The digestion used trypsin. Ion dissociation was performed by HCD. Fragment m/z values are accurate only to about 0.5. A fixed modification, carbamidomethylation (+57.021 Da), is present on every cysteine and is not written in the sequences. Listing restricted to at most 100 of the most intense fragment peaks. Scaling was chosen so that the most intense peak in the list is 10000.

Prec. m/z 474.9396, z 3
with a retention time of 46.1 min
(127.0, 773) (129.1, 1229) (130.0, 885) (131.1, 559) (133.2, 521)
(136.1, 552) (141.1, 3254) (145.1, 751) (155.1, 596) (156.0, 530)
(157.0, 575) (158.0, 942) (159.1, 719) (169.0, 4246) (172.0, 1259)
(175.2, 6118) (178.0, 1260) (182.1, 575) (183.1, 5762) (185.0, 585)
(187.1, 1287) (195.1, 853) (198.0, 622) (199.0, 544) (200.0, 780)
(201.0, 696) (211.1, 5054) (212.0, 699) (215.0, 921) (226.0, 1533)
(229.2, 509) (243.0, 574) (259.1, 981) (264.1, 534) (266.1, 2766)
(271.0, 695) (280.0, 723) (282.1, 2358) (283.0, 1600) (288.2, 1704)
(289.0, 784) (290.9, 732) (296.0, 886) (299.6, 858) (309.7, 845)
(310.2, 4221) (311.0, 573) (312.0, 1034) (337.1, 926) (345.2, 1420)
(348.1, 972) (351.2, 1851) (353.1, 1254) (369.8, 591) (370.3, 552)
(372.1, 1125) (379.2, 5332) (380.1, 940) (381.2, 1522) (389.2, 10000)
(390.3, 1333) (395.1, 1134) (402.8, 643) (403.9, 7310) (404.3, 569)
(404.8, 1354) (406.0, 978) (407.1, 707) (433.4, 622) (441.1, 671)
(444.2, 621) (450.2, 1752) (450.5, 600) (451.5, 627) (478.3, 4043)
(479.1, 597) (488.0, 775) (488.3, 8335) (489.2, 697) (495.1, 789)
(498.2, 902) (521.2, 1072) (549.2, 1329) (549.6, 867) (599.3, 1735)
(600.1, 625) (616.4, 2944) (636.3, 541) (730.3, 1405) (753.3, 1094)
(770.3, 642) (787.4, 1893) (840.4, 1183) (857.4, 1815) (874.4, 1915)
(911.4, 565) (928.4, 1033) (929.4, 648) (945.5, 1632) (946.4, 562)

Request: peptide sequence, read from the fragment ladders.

Precursor: m/z 474.9396; charge: 3+; neutral mass: 1421.797 Da.

y ions read from the C-terminal end; the starting point is water plus a proton (19.018):
y1 175.2: +156.2 = R
y2 288.2: +113.0 = L/I
y3 389.2: +101.0 = T
y4 488.3: +99.1 = V
y5 616.4: +128.1 = K/Q
y6 730.3: +113.9 = N
y7 787.4: +57.1 = G
y8 874.4: +87.0 = S
y9 945.5: +71.1 = A
Interval from the last y ion to the full peptide (MH+): 477.3 = a gap (residues unknown)

b ions in order from the N-terminus, measured from a proton (1.007):
b2 169.0: +168.0 = tentatively A + P, order unknown
b3 266.1: +97.1 = P
b4 379.2: +113.1 = L/I
b5 478.3: +99.1 = V
b6 549.2: +70.9 = A
b7 636.3: +87.1 = S

Together the steps give [168.0 Da]PLVASGN(K/Q)VTLR, with each open stretch written as its mass. Mass does not tell L from I, so L stands for either.

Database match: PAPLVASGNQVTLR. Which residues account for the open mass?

PA accounts for the 168.0 gap (calc. 168.090).
The whole peptide comes to 1421.799 Da, against 1421.797 measured.

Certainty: secure
Peak annotations:
175.2 → y(1)
288.2 → y(2)
389.2 → y(3)
195.1 → y(3)++
488.3 → y(4)
616.4 → y(5)
730.3 → y(6)
787.4 → y(7)
874.4 → y(8)
945.5 → y(9)
169.0 → b(2)
266.1 → b(3)
379.2 → b(4)
478.3 → b(5)
549.2 → b(6)
636.3 → b(7)
403.9 → b(9)++
599.3 → y(5)-NH3
857.4 → y(8)-NH3
928.4 → y(9)-NH3
309.7 → b(7)-H2O++
395.1 → b(9)-H2O++
141.1 → a(2)
351.2 → a(4)
380.1 → b(4) isotope
390.3 → y(3) isotope
479.1 → b(5) isotope
489.2 → y(4) isotope
600.1 → y(5)-NH3 isotope
929.4 → y(9)-NH3 isotope
946.4 → y(9) isotope